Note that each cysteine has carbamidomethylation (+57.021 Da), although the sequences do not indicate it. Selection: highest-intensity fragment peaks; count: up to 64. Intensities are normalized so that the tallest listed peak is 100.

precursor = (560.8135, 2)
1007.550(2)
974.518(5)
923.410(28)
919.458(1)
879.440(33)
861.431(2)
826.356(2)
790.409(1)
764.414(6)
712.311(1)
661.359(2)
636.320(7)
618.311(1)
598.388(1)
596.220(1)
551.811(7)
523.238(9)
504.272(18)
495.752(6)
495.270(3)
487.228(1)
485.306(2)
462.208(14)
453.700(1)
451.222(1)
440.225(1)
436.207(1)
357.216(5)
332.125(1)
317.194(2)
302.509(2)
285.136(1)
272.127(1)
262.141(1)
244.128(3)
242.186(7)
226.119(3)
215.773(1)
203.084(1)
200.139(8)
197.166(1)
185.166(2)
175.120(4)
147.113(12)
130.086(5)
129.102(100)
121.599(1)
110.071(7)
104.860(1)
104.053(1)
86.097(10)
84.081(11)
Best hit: IKDKISSSDK
Probability: 99%
Modifications: none; Chemical formula: C47H85N13O18; Precursor mass error: -1.0 ppm; Share of listed intensity explained: 74%; Cleavages seen: 8 of 9; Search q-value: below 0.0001; Protein's organism: Nasonia vitripennis; Observed mass: 1119.612 Da
Fragment matches: y1 = 147.113, y2 = 262.141, y4 = 436.207, y5 = 523.238, y6 = 636.320, y7 = 764.414, y8 = 879.440, y8^2 = 440.225, y9 = 1007.550, y9^2 = 504.272, b2 = 242.186, b3 = 357.216, b4 = 485.306, b5 = 598.388, b9 = 974.518, y1-H2O = 129.102, y1-NH3 = 130.086, y2-H2O = 244.128, y6-H2O = 618.311, y8-H2O = 861.431, y9-H2O^2 = 495.270, y9-NH3^2 = 495.752, prec-H2O^2 = 551.811, imm(K-NH3) = 84.081, imm(L/I) = 86.097
Apparently also in the isolation window: MAEEKTDAAR (2+), giving y1 = 175.120, b2 = 203.084, y3 = 317.194, b3 = 332.125, y6 = 661.359, y7 = 790.409

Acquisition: Sample source (organism): Nasonia vitripennis. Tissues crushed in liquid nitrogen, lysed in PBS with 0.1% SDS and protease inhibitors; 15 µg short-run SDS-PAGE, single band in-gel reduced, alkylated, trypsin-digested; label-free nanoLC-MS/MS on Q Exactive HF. For digestion, trypsin was used. Mass spectrometer used: Q Exactive HF.